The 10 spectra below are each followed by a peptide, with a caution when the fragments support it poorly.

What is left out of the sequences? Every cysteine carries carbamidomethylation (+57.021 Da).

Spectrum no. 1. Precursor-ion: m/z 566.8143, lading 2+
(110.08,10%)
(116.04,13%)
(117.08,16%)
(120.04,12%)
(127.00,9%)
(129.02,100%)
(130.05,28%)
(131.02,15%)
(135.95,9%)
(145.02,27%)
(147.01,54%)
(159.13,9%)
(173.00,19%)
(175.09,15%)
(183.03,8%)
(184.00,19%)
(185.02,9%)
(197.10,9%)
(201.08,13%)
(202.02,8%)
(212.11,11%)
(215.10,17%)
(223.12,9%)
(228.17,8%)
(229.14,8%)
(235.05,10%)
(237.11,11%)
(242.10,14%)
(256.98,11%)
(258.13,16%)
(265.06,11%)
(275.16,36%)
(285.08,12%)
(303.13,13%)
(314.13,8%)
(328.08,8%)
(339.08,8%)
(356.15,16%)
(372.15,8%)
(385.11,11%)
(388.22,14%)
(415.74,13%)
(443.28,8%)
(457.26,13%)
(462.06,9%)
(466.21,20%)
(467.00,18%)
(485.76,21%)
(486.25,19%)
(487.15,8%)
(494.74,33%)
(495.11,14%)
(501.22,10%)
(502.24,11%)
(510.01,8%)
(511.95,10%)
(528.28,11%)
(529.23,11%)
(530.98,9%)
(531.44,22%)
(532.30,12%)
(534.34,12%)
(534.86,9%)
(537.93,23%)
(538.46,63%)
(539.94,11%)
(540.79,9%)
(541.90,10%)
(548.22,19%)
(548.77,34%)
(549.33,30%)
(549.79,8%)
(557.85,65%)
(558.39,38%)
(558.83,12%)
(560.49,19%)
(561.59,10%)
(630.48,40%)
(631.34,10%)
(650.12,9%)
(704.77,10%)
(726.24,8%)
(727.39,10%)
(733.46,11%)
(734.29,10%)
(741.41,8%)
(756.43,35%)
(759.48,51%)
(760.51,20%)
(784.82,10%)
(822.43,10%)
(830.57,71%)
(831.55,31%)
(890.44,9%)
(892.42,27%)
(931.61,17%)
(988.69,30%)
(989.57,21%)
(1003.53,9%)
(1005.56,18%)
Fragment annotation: 129.02 = y1-H2O; 830.57 = y7; 557.85 = precursor-H2O^2+; 538.46 = y10^2+; 147.01 = y1; 759.48 = y6; 630.48 = y5; 275.16 = y2; 494.74 = y9^2+; 831.55 = y7 isotope; 988.69 = y9; 145.02 = b2; 531.44 = y4; 989.57 = y9 isotope; 760.51 = y6 isotope; 931.61 = y8; 117.08 = a2; 356.15 = b5-H2O; 388.22 = y3; 303.13 = b4; 285.08 = b4-H2O; 727.39 = b8-H2O; 631.34 = y5 isotope; 127.00 = b2-H2O
Suggested sequence: GSGTAEVE[Methyl]LKK [fairly high, 90%]
Formula: C48H85N13O18
Bond coverage: 10 of 10
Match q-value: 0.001
Order not fixed by the main ion series: none

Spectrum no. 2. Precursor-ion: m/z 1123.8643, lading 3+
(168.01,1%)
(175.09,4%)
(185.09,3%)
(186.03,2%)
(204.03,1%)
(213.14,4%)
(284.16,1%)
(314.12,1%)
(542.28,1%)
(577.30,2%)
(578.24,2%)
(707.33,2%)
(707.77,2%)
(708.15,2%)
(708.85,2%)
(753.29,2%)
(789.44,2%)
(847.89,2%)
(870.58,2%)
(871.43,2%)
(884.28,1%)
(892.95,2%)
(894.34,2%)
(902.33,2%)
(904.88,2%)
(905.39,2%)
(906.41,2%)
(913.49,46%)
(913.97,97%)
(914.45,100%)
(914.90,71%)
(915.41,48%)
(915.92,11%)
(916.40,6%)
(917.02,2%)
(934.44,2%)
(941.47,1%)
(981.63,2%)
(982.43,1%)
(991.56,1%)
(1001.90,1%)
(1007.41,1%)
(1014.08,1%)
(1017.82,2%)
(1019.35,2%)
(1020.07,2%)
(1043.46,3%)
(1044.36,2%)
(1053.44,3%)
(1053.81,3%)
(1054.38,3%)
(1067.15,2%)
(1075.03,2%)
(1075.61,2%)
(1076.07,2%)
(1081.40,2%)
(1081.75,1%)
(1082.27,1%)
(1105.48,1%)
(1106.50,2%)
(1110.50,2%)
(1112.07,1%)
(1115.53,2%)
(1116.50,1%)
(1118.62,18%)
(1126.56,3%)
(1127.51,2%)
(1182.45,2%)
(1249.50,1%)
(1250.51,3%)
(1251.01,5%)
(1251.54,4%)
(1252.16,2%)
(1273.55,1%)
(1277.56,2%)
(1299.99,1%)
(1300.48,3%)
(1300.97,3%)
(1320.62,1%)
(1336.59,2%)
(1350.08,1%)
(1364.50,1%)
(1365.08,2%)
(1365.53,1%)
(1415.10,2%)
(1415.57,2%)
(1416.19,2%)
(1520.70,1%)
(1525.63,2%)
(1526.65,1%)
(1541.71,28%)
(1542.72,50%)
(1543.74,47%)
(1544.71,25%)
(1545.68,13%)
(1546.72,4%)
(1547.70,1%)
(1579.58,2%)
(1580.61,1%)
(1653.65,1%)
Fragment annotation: 1118.62 = b19^2+; 1251.01 = y21^2+; 213.14 = b2; 185.09 = a2; 1053.44 = y27^3+; 1300.48 = y22^2+; 981.63 = b17-H2O^2+; 870.58 = b8
Suggested sequence: LVTDLTKVHTECCHGDLLE[Methyl]CADDRADLAK [very low, 25%]

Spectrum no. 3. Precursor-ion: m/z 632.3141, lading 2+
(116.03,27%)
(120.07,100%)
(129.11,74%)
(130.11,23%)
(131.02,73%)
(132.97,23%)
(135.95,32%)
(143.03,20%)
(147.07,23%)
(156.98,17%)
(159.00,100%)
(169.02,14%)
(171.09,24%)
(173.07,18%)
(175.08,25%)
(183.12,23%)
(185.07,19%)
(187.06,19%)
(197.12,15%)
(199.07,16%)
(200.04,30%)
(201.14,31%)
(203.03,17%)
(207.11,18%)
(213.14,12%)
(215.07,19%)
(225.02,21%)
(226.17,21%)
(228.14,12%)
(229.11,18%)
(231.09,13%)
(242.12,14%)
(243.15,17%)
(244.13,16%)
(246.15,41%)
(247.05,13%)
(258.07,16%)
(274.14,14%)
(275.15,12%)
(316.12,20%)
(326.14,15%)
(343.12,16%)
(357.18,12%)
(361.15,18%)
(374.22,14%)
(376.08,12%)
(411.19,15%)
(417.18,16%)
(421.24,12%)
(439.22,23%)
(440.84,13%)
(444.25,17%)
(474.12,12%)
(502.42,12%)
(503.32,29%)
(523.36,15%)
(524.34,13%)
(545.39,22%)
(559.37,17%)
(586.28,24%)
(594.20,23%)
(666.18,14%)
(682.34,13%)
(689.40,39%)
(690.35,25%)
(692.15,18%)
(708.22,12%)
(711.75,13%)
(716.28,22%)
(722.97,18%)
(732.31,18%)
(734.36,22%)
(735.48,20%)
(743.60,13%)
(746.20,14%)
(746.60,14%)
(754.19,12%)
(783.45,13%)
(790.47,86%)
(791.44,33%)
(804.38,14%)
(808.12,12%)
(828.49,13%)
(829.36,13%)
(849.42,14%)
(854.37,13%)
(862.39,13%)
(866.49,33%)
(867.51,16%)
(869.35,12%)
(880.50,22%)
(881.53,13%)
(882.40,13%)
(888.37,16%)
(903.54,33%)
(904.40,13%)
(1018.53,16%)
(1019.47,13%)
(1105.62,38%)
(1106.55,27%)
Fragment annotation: none made
Suggested sequence: no confident match

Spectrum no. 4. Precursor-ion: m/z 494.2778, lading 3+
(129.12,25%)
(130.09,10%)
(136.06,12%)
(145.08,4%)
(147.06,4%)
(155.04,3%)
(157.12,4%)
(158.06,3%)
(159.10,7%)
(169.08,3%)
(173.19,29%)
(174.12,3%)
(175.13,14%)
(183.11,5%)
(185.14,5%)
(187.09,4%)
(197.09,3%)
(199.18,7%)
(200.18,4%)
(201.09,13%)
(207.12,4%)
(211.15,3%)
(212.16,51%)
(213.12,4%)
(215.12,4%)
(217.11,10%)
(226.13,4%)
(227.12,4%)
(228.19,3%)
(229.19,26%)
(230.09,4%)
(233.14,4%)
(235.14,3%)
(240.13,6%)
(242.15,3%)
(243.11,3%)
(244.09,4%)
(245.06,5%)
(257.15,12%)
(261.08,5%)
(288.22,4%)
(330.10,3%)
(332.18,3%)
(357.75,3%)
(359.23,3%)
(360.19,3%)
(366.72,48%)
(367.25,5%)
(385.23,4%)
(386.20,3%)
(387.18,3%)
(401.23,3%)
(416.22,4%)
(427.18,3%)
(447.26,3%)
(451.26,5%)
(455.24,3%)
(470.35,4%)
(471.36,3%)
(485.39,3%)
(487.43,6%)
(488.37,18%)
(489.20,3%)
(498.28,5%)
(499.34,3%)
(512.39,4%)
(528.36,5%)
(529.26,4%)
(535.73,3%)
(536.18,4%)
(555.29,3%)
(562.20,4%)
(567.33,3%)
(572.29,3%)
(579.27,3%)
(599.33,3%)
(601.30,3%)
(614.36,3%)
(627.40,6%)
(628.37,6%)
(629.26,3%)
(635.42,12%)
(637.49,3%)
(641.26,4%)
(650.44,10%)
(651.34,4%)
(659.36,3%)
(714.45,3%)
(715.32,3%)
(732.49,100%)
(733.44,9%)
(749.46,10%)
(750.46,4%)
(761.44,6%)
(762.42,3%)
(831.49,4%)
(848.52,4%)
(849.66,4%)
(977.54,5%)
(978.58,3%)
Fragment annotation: none made
Suggested sequence: not identified

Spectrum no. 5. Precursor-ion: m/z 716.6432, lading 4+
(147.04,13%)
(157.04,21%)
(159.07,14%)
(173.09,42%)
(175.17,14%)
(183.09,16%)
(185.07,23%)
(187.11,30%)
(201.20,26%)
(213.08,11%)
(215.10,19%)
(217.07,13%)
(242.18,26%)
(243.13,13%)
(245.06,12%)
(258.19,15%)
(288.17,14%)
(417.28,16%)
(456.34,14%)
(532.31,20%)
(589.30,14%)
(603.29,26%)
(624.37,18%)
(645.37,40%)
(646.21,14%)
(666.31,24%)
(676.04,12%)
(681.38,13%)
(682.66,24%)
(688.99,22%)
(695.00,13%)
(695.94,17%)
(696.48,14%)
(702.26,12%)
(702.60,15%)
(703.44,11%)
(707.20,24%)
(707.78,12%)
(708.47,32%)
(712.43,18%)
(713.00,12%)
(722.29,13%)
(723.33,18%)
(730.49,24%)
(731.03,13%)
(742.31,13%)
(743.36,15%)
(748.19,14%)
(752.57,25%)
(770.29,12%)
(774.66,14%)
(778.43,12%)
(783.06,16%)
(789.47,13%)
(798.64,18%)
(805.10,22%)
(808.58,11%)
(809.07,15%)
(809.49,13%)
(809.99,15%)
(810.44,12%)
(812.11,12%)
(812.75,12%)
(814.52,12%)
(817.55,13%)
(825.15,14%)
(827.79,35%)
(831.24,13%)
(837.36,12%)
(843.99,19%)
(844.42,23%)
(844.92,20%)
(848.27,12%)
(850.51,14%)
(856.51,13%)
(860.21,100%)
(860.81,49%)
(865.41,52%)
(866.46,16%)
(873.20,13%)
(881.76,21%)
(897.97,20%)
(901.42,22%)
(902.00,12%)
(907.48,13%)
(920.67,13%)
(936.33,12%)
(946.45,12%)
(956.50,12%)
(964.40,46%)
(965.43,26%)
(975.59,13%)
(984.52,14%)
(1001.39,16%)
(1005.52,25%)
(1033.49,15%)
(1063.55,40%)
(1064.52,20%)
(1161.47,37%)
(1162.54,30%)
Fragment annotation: 860.21 = y23^3+; 865.41 = y7 or b8; 964.40 = b9; 1063.55 = b10; 1161.47 = y10; 1162.54 = y10 isotope; 603.29 = y5; 965.43 = b9 isotope; 752.57 = y13^2+; 185.07 = b2; 844.42 = y15^2+; 157.04 = y1-H2O or a2; 532.31 = y4 or b10^2+; 1064.52 = y9; 624.37 = b12^2+ or b18^3+; 417.28 = y3; 809.07 = y14^2+; 258.19 = a3; 288.17 = y2; 175.17 = y1; 722.29 = b7; 936.33 = b18^2+; 946.45 = b9-H2O
Suggested sequence: ALTGHLEE[Methyl]VVLALLKTPAQFDADELR [medium, 75%]; ALTGHLE[Methyl]EVVLALLKTPAQFDADELR [very low, 10%]

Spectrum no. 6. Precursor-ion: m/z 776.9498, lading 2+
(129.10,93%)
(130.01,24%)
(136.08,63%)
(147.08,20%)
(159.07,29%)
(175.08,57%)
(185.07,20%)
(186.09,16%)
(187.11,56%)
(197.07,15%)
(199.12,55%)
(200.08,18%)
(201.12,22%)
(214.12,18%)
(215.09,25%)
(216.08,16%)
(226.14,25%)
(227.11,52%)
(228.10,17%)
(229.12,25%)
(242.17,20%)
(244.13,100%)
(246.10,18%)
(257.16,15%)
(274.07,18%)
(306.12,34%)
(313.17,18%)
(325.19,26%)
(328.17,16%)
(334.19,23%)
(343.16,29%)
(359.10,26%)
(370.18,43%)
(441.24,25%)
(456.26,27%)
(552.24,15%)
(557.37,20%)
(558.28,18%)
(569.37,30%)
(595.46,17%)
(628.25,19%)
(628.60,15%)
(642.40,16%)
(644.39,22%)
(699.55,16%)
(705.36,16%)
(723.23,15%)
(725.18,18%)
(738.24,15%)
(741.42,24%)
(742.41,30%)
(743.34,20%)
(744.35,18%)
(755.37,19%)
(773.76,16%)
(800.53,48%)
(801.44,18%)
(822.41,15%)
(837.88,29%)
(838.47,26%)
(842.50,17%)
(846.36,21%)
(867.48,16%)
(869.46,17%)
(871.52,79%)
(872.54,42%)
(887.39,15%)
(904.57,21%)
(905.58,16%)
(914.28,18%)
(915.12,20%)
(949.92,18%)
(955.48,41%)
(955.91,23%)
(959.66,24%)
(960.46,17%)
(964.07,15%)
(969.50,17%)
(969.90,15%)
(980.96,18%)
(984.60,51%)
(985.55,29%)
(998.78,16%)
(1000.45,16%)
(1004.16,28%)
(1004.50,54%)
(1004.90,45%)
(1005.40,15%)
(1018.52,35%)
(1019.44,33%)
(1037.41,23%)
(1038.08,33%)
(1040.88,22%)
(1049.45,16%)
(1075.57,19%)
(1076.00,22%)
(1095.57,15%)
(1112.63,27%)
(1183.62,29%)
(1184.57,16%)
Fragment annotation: 244.13 = y2; 129.10 = y1-H2O; 871.52 = y9; 199.12 = a2; 227.11 = b2; 984.60 = y10; 800.53 = y8; 370.18 = b3; 872.54 = y9 isotope; 569.37 = b5; 985.55 = y10 isotope; 1183.62 = y12; 1112.63 = y11; 359.10 = y3; 226.14 = y2-H2O; 441.24 = b4; 147.08 = y1; 801.44 = y8 isotope; 642.40 = y6; 1184.57 = y12 isotope; 1095.57 = y11-NH3; 552.24 = b5-NH3
Suggested sequence: LLE[Methyl]AQIATGGIIDPK [fairly high, 90%]
Formula: C70H121N17O22
Bond coverage: 10 of 14
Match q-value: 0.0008
Order not fixed by the main ion series: T8-G9, G10-I12

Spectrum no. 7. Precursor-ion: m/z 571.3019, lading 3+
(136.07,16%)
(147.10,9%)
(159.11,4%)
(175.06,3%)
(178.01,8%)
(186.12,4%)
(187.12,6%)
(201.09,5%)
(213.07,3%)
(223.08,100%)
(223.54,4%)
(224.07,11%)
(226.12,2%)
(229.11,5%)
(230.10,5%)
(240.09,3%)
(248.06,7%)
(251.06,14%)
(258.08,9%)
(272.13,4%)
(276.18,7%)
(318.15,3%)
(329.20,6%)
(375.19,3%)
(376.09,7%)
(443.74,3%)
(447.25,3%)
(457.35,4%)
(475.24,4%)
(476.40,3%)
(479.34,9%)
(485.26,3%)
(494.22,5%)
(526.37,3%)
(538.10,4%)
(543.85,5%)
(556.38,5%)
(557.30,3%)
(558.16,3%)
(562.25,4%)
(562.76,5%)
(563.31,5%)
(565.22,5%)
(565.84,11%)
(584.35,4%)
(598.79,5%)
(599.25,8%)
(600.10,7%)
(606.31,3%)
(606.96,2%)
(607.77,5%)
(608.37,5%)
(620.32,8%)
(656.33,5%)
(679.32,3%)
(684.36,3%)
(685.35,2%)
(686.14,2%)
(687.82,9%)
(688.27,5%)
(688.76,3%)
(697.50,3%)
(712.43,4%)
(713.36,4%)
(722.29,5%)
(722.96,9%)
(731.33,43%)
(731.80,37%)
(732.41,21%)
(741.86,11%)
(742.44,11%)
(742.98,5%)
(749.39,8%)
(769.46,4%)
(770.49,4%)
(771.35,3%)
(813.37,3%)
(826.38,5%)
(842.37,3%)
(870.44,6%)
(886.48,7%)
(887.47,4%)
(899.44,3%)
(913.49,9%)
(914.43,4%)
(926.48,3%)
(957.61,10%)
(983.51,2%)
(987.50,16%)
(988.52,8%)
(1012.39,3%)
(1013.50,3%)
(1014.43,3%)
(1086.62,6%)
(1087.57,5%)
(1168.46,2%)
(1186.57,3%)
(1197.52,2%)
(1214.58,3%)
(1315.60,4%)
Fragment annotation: 251.06 = b5^2+; 741.86 = y13^2+; 870.44 = y7; 230.10 = b2; 584.35 = y4; 318.15 = y2; 842.37 = b8; 175.06 = y1; 447.25 = y3; 684.36 = y12^2+; 606.31 = y10^2+
Suggested sequence: TKDGVVEITGKHEE[Methyl]R [medium, 80%]; TKDGVVEITGKHE[Methyl]ER [very low, 10%]

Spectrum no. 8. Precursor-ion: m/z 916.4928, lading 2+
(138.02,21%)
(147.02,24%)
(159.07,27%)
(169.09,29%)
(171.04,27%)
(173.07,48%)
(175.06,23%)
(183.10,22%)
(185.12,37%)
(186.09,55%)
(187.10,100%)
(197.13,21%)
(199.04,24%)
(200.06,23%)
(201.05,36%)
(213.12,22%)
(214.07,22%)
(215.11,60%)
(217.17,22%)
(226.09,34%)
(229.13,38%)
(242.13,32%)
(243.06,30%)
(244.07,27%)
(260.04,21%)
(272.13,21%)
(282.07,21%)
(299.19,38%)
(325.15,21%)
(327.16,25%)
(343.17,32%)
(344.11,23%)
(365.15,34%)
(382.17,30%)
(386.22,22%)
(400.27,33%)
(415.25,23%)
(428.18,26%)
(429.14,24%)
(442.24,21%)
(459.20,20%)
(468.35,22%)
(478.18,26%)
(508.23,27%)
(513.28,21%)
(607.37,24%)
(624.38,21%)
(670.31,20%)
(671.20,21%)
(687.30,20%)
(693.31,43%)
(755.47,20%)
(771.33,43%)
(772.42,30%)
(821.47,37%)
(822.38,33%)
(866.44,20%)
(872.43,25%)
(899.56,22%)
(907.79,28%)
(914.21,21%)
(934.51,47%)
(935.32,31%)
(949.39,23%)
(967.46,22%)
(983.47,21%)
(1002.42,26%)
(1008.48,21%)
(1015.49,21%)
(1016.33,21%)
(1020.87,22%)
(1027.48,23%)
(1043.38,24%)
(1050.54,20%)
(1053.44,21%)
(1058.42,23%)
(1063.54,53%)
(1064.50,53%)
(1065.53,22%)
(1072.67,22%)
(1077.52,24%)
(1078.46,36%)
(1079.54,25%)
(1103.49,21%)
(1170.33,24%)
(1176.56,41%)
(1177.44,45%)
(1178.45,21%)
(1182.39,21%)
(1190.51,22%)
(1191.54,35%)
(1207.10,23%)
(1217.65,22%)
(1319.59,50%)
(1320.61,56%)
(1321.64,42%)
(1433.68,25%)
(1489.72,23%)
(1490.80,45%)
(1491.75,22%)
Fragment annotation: 187.10 = a2; 215.11 = b2; 1319.59 = y11; 934.51 = y8; 693.31 = y6; 821.47 = y7; 365.15 = y3; 400.27 = b4; 343.17 = b3; 935.32 = y8 isotope; 382.17 = b4-H2O; 478.18 = y4; 147.02 = y1; 1077.52 = y9; 1489.72 = y13; 1190.51 = y10; 260.04 = y2-H2O; 197.13 = b2-H2O; 624.38 = b6-H2O; 513.28 = b5; 325.15 = b3-H2O; 755.47 = b7
Suggested sequence: TLQGLEIE[Methyl]LQSQLSMK [low, 40%]; TIQGLEIE[Methyl]LQSQLSMK [low, 40%]; TLQGLE[Methyl]IELQSQLSMK [very low, 10%]

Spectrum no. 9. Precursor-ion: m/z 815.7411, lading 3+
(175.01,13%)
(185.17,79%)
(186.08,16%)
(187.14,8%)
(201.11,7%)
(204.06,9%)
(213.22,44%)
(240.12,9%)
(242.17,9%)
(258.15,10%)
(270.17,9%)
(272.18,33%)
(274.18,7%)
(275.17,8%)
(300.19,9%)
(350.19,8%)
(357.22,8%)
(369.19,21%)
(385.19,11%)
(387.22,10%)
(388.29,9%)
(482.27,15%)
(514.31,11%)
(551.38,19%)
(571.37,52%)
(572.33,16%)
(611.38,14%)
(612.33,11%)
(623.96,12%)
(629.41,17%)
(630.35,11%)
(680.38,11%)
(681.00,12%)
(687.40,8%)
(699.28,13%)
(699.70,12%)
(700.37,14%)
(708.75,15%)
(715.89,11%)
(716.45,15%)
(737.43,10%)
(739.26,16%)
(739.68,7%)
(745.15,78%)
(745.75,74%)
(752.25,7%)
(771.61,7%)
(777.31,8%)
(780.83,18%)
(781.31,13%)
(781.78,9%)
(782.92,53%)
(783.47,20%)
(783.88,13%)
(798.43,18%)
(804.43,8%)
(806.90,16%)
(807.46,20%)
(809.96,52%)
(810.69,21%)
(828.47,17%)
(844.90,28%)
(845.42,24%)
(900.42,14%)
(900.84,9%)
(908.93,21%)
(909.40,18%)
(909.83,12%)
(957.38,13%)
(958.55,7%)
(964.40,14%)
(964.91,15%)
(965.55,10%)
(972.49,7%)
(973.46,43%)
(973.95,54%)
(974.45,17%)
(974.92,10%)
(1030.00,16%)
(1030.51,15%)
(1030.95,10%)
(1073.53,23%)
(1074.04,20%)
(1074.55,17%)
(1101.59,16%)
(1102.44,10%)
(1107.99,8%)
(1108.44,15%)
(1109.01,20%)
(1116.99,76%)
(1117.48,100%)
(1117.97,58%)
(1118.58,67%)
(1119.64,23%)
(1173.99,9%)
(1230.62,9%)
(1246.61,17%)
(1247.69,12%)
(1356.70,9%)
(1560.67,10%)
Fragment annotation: 1117.48 = y20^2+; 185.17 = a2; 745.15 = b14^2+ or y20^3+; 973.95 = y17^2+; 782.92 = y21^3+; 571.37 = y5; 213.22 = b2; 272.18 = a3; 844.90 = y15^2+; 1073.53 = y19^2+; 908.93 = y16^2+; 369.19 = b4-H2O; 551.38 = y10^2+; 780.83 = y14^2+; 828.47 = y7; 629.41 = b6; 572.33 = y5 isotope; 1030.00 = y18^2+; 1101.59 = y10; 482.27 = b5-H2O; 611.38 = b6-H2O; 699.28 = y6; 175.01 = y1; 957.38 = y8; 680.38 = y12^2+; 514.31 = y4; 737.43 = y13^2+; 1560.67 = y14; 1102.44 = y10 isotope; 387.22 = b4; 1173.99 = y21^2+; 300.19 = b3; 1230.62 = y11; 350.19 = y6^2+; 1107.99 = y20-H2O^2+; 972.49 = b9; 274.18 = y2; 958.55 = y8 isotope
Suggested sequence: VLSSIEQKSNEEGSEEKGPE[Methyl]VR [fairly high, 85%]
Formula: C101H169N29O41
Bond coverage: 19 of 21
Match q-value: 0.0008
Order not fixed by the main ion series: G13-S14, P19-E20

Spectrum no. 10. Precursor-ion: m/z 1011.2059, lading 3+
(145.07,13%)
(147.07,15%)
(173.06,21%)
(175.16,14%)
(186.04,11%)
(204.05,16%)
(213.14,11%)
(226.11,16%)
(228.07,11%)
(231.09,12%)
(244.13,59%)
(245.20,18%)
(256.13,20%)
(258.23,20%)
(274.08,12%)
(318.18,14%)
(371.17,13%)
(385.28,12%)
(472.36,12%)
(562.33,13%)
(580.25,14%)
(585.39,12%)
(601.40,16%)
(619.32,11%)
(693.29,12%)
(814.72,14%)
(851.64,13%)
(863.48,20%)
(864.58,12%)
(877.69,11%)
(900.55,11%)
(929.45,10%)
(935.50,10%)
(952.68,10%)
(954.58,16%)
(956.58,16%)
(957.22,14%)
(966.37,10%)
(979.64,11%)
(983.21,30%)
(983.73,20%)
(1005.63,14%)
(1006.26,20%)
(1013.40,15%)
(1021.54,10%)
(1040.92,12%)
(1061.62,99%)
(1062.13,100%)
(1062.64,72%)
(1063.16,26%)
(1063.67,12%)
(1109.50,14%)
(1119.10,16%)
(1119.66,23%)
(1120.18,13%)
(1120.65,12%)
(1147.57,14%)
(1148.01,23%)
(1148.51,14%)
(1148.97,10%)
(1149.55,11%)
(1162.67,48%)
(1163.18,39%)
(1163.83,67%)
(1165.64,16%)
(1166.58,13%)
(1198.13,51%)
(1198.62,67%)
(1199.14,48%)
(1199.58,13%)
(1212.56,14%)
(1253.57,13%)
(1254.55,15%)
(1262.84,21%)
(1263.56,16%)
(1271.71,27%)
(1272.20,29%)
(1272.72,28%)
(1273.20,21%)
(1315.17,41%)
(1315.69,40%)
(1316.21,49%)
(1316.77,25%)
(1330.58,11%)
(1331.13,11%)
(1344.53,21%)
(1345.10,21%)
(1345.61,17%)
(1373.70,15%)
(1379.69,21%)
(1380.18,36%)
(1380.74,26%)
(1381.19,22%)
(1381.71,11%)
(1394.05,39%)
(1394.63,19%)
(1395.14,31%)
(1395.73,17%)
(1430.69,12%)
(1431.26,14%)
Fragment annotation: 1061.62 = y19^2+; 1198.62 = y22^2+; 1162.67 = y21^2+; 1315.17 = y24^2+; 1380.18 = y25^2+; 1271.71 = y23^2+; 173.06 = b2; 256.13 = b3-H2O; 956.58 = y17^2+; 1119.10 = y20^2+; 1013.40 = y18^2+; 175.16 = y1; 1109.50 = b21^2+; 1212.56 = y11; 585.39 = y5; 274.08 = b3; 619.32 = b6-H2O; 929.45 = y8
Suggested sequence: TATESFASDPILYRPVAVALDTKGPE[Methyl]IR [medium, 80%]

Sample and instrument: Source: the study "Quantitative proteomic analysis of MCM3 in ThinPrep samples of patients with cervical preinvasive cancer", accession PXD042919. The sample under study is from Homo sapiens. Pilot clinical proteomics study testing whether proteins measured in residual ThinPrep cervical cytology samples (notably MCM3 and EVPL) can discriminate women with no lesion (NILM), ASC-US and low-grade lesion or worse (≥LSIL). These runs are the label-free DDA shotgun analyses of individual patient ThinPrep samples, measured in monthly batches on two Orbitrap instruments; targeted PRM was used for quantification. Proteins were proteolysed with trypsin. The fragment scans are low resolution (about ±0.5 m/z).